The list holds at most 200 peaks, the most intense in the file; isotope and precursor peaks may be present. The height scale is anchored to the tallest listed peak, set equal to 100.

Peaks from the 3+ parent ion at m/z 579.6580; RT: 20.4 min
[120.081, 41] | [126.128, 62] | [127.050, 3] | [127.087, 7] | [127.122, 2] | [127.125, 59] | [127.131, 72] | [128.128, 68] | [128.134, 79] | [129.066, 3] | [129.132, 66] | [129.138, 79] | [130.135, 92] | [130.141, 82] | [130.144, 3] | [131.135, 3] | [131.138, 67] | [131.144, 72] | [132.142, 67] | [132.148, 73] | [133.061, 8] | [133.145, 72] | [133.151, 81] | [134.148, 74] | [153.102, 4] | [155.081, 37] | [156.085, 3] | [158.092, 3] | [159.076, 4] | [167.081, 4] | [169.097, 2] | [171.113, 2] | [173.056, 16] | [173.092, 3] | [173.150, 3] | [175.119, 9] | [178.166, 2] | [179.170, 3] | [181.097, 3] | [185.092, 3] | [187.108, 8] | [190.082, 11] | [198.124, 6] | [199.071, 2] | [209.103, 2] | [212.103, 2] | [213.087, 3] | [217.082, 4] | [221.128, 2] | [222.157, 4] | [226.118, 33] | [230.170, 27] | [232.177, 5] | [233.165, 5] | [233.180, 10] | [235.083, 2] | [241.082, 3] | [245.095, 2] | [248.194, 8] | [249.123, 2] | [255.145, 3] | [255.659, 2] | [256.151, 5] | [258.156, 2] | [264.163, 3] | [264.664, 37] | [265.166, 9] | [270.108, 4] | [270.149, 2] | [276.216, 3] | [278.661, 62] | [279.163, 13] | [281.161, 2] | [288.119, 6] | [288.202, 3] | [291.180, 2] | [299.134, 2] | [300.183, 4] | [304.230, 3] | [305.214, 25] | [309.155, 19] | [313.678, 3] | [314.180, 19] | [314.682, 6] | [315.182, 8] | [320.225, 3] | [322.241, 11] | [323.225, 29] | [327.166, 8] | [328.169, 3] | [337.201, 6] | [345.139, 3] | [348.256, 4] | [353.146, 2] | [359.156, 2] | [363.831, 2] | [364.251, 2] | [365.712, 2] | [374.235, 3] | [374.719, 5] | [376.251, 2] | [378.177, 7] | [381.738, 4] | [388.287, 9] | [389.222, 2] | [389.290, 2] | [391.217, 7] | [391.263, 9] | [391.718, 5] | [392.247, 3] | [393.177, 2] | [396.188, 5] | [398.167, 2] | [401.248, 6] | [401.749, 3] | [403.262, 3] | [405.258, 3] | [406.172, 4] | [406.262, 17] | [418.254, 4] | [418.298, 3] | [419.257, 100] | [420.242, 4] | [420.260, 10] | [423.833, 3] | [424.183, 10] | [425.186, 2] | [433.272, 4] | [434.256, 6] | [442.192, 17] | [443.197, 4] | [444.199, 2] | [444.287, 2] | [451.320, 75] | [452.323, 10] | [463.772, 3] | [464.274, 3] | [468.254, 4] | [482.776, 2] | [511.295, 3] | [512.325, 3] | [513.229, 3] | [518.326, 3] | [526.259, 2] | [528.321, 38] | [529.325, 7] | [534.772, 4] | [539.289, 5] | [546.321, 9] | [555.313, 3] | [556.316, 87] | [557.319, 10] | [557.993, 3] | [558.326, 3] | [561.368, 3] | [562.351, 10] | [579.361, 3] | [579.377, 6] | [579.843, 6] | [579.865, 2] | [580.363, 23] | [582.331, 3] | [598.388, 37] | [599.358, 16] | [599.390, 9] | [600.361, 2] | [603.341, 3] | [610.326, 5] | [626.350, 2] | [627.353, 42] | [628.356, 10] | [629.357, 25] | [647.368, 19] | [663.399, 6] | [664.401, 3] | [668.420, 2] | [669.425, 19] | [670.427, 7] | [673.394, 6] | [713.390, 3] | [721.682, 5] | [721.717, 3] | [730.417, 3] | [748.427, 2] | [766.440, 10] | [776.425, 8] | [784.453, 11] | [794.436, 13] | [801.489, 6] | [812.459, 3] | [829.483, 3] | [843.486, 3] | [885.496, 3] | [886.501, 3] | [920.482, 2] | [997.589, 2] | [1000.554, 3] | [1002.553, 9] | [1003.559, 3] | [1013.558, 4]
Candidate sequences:
1) [TMTpro]-NHAPGATDAFK[TMTpro] (prob. 0.99)
Error: +1.1 ppm | Backbone bonds with an ion: 10 of 10 | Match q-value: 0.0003 | Protein's organism: Rattus norvegicus | Measured neutral mass: 1735.952 Da
Identified fragments: 419.257: b1; 130.135: reporter ion; 556.316: b2; 130.141: reporter ion; 133.151: reporter ion; 129.138: reporter ion; 128.134: reporter ion; 451.320: y1; 134.148: reporter ion; 132.148: reporter ion; 131.144: reporter ion; 133.145: reporter ion; 127.131: reporter ion; 128.128: reporter ion; 132.142: reporter ion; 131.138: reporter ion; 129.132: reporter ion; 278.661: b2^2; 126.128: reporter ion; 127.125: reporter ion; 627.353: b3; 120.081: immonium F; 528.321: a2; 155.081: internal PG; 598.388: y2; 226.118: internal APG; 305.214: tag ion; 669.425: y3; 314.180: b3^2; 442.192: internal PGATD; 599.358: a3; 279.163: b2^2 iso1; 784.453: y4; 420.260: b1 iso1; 452.323: y1 iso1; 766.440: y4-H2O; 557.319: b2 iso1; 628.356: b3 iso1; 599.390: y2 iso1; 391.263: a1; 327.166: internal PGAT; 391.217: b5^2; 127.087: internal PG-CO; 529.325: a2 iso1; 670.427: y3 iso1; 288.119: internal ATD; 314.682: b3^2 iso1; 539.289: b2-NH3; 391.718: b5^2 iso1; 610.326: b3-NH3; 270.108: internal ATD-H2O; 534.772: b8^2; 1013.558: y7; 443.197: internal PGATD iso1; 217.082: internal TD; 468.254: b7-H2O^2; 131.135: reporter ion; 885.496: y5; 328.169: internal PGAT iso1; 129.066: internal GA; 130.144: reporter ion; 173.092: internal AT; 345.139: internal GATD; 513.229: internal PGATDA; 886.501: y5 iso1; 558.326: b2 iso2; 156.085: internal PG iso1; 270.149: b2-NH3^2; 600.361: a3 iso1; 127.122: reporter ion; 359.156: internal ATDA; 526.259: b8-NH3^2; 169.097: internal AP; 444.199: internal PGATD iso2; 199.071: internal TD-H2O; 209.103: internal HA

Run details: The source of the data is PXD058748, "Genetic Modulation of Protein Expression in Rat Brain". Source organism: Rattus norvegicus. Sample conditions: material: whole brain. Proteins were digested with trypsin. Which instrument and fragmentation? Orbitrap Fusion and HCD.